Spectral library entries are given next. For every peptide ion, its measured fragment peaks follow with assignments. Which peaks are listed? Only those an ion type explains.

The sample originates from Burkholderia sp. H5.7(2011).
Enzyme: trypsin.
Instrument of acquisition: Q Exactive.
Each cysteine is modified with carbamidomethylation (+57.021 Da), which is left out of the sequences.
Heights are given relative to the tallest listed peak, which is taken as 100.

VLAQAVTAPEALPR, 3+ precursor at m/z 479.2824
175.119 ... 30 = y1
185.165 ... 42 = a2
199.108 ... 32 = internal-PE-CO
200.103 ... 29 = internal-AQ
213.160 ... 27 = b2
227.103 ... 29 = internal-PE
255.146 ... 29 = y2-NH3
271.142 ... 22 = internal-AQA
272.173 ... 25 = y2
298.139 ... 17 = internal-APE
313.186 ... 11 = internal-LAQ
341.698 ... 69 = y6 2+
384.226 ... 12 = internal-LAQA
385.260 ... 14 = y3
456.294 ... 100 = y4
483.293 ... 23 = b5
567.329 ... 18 = y5-H2O
585.336 ... 72 = y5
665.395 ... 10 = b7-H2O
682.389 ... 92 = y6
753.427 ... 11 = y7
854.474 ... 19 = y8
Est. probability: 99%

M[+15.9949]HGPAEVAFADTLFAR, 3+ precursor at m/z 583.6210
175.119 ... 34 = y1
191.118 ... 35 = internal-AF-CO
219.113 ... 24 = internal-AF
221.104 ... 8 = b2-CH4SO
246.157 ... 12 = y2
285.102 ... 24 = b2
320.133 ... 8 = b6 2+
342.122 ... 15 = b3
369.666 ... 21 = b7 2+
376.199 ... 10 = y3-NH3
393.225 ... 42 = y3
405.181 ... 13 = b8 2+
506.309 ... 27 = y4
510.215 ... 15 = b5
575.258 ... 14 = b6-CH4SO
607.358 ... 73 = y5
639.256 ... 84 = b6
674.328 ... 13 = b7-CH4SO
704.373 ... 12 = y13 2+
705.365 ... 9 = y6-NH3
722.385 ... 100 = y6
738.323 ... 56 = b7
745.363 ... 18 = b8-CH4SO
775.413 ... 14 = y7-H2O
793.422 ... 84 = y7
809.362 ... 55 = b8
940.490 ... 56 = y8
956.429 ... 8 = b9
1011.530 ... 21 = y9
1012.534 ... 22 = y9 M+1
Est. probability: 99%

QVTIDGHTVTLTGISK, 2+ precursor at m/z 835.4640
129.103 ... 35 = y1-H2O
147.113 ... 23 = y1
171.113 ... 13 = internal-GI
200.140 ... 48 = a2
228.135 ... 31 = b2
234.145 ... 49 = y2
311.171 ... 33 = b3-H2O
312.155 ... 19 = b3-NH3
329.182 ... 28 = b3
404.251 ... 16 = y4
424.257 ... 14 = b4-H2O
505.298 ... 17 = y5
539.282 ... 14 = b5-H2O
557.312 ... 12 = y11 2+
605.825 ... 13 = y12-H2O 2+
614.832 ... 39 = y12 2+
618.385 ... 11 = y6
719.430 ... 27 = y7
721.898 ... 34 = y14 2+
826.458 ... 41 = p-H2O 2+
826.951 ... 100 = p-NH3 2+
919.548 ... 26 = y9
1113.632 ... 24 = y11
1210.640 ... 12 = y12-H2O
1228.655 ... 85 = y12
1341.739 ... 18 = y13
1442.788 ... 30 = y14
Est. probability: 99%

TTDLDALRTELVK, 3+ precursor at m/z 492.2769
129.103 ... 48 = y1-H2O
130.087 ... 100 = y1-NH3
147.113 ... 56 = y1
175.107 ... 43 = a2
185.092 ... 10 = b2-H2O
201.123 ... 27 = internal-DL-CO
203.103 ... 19 = b2
229.118 ... 9 = internal-DL
246.182 ... 19 = y2
465.293 ... 17 = y8 2+
522.807 ... 13 = y9 2+
579.346 ... 33 = y10 2+
636.863 ... 50 = y11 2+
687.385 ... 19 = y12 2+
1044.602 ... 11 = y9
Est. probability: 99%